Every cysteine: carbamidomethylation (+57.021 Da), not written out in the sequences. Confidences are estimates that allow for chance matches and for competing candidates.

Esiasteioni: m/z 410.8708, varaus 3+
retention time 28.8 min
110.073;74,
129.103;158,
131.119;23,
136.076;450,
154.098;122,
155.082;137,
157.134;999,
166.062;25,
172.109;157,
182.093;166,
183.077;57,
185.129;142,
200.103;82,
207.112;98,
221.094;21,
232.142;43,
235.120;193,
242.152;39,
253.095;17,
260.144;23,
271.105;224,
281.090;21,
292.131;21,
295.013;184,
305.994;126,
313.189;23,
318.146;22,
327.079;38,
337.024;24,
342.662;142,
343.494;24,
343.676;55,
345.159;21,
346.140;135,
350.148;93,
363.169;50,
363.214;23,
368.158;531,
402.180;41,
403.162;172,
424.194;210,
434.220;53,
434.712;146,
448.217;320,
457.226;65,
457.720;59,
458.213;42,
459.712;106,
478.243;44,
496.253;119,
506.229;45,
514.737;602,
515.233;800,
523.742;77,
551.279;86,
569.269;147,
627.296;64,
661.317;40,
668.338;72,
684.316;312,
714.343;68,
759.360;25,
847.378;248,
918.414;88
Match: AIQAYGMKPHD [almost certain]
Modifications: none
Chemical formula: C54H83N15O16S
Theoretical neutral mass: 1229.5863 Da
Precursor mass error: +3.5 ppm
Intensity explained: 68%
Taxon: Homo sapiens
Observed mass: 1229.591 Da
Peak labels: 110.073 H immonium | 136.076 Y immonium | 157.134 a2+ | 172.109 internal QA-CO | 185.129 b2+ | 200.103 internal QA | 221.094 internal YG | 235.120 internal PH | 242.152 internal IQ | 253.095 y2-H2O+ | 260.144 internal MK | 271.105 y2+ | 292.131 internal AYG | 313.189 b3+ | 342.662 y6++ | 350.148 y3-H2O+ | 363.169 internal QAY | 363.214 internal KPH | 368.158 y3+ | 424.194 y7++ | 459.712 y8++ | 478.243 y4-H2O+ | 496.253 y4+ | 514.737 y9-H2O++ | 515.233 y9-NH3++ | 523.742 y9++ | 627.296 y5+ | 684.316 y6+ | 847.378 y7+ | 918.414 y8+

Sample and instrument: The analysed material came from Homo sapiens. For these spectra the fragmentation method was HCD.